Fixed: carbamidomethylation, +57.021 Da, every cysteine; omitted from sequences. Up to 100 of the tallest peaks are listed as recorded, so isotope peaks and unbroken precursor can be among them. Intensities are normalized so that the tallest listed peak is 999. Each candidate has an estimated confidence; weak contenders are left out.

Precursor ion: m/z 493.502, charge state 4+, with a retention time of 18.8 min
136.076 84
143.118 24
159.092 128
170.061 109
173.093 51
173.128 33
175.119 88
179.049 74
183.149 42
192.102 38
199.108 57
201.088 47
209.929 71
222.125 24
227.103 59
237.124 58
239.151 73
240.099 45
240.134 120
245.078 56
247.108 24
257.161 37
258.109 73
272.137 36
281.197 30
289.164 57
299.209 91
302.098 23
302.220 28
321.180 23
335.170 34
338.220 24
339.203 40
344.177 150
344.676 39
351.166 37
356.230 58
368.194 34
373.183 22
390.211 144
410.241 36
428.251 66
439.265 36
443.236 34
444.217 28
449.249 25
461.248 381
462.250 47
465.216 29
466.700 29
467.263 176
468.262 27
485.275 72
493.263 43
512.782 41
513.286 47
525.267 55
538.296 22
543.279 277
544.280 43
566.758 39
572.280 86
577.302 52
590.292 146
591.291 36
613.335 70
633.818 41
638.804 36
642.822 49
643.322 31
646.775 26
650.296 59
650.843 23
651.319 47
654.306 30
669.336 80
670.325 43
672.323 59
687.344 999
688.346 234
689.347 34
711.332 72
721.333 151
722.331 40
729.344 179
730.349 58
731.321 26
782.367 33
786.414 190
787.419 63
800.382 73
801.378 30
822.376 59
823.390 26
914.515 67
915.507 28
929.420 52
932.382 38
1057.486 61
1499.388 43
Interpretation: KAVEDEGAEQKVPEATNR (0.99)
PTMs: none
Monoisotopic mass: 1969.9705 Da
Explained intensity: 71%
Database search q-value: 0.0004
Protein: Antithrombin-III (SERPINC1, A0A452RZB4)
Neutral mass: 1969.979 Da
Peak identities: 175.119 y1, 289.164 y2, 390.211 y3, 461.248 y4, 590.292 y5, 687.344 y6, 344.177 y6 2+, 786.414 y7, 914.515 y8, 299.209 b3, 428.251 b4, 543.279 b5, 672.323 b6, 729.344 b7, 800.382 b8, 929.420 b9, 465.216 b9 2+, 1057.486 b10, 642.822 b12 2+, 272.137 y2-NH3, 373.183 y3-NH3, 443.236 y4-H2O, 222.125 y4-H2O 2+, 572.280 y5-H2O, 669.336 y6-H2O, 670.325 y6-NH3, 335.170 y6-H2O 2+, 449.249 y8-NH3 2+, 512.782 y9-H2O 2+, 577.302 y10-H2O 2+, 281.197 b3-H2O, 410.241 b4-H2O, 525.267 b5-H2O, 654.306 b6-H2O, 711.332 b7-H2O, 782.367 b8-H2O, 633.818 b12-H2O 2+, 173.093 internal-AT, 199.108 internal-PE-CO, 201.088 internal-AE, 227.103 internal-PE, 240.099 internal-EQ-H2O, 245.078 internal-ED, 257.161 internal-QK, 258.109 internal-EQ, 302.098 internal-DEG, 356.230 internal-QKV, 485.275 internal-EQKV, 344.676 y6 2+ iso1, 462.250 y4 iso1, 513.286 y9-H2O 2+ iso1, 544.280 b5 iso1, 591.291 y5 iso1, 643.322 b12 2+ iso1, 688.346 y6 iso1, 689.347 y6 iso2, 730.349 b7 iso1, 787.419 y7 iso1, 801.378 b8 iso1

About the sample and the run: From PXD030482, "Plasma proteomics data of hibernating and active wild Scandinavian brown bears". Source organism: Ursus arctos arctos. Conditions of this sample: material: blood plasma (EDTA); extract: 50K MWCO filter permeate. Peptides were produced with trypsin as the protease. Mass spectrometer Q Exactive HF, fragmentation HCD.